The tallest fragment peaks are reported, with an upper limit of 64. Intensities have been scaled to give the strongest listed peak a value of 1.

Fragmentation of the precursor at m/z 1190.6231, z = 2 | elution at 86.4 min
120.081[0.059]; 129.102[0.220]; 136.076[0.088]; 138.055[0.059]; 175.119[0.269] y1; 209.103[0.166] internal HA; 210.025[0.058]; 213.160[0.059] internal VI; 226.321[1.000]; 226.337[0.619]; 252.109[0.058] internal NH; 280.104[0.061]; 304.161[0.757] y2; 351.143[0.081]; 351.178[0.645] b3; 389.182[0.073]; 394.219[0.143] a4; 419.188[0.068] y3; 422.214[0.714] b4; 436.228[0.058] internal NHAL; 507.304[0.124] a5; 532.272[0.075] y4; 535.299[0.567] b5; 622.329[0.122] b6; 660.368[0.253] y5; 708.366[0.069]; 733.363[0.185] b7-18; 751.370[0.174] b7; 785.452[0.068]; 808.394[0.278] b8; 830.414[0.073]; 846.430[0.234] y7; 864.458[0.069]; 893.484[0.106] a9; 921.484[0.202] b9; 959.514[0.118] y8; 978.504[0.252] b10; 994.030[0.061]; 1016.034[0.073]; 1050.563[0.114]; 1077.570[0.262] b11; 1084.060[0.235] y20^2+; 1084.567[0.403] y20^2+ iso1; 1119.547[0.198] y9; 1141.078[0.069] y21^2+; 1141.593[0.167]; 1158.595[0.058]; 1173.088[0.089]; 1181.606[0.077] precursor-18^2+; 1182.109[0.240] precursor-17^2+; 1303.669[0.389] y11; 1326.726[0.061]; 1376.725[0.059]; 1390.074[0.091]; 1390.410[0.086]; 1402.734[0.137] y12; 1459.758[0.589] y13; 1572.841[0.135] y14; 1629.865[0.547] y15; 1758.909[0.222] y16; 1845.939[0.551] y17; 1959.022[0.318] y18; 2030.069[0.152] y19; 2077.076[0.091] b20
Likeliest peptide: VNHALSEGLGVIAC(cam)IGEKLDER 99%
Modified residues: carbamidomethylation on C14
Theoretical neutral mass: 2379.2216 Da
Error: +4.2 ppm
Backbone bonds with an ion: 19 of 21
Residues whose order the peaks leave open: I12-A13, G16-E17

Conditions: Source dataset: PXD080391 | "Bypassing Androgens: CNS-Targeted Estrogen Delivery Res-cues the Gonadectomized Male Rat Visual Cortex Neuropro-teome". Sample species: Rattus norvegicus. The sample: strain: Brown Norway; material: visual cortex; treatment: orchiectomy. Protease used: trypsin. Instrument | Orbitrap Exploris 480.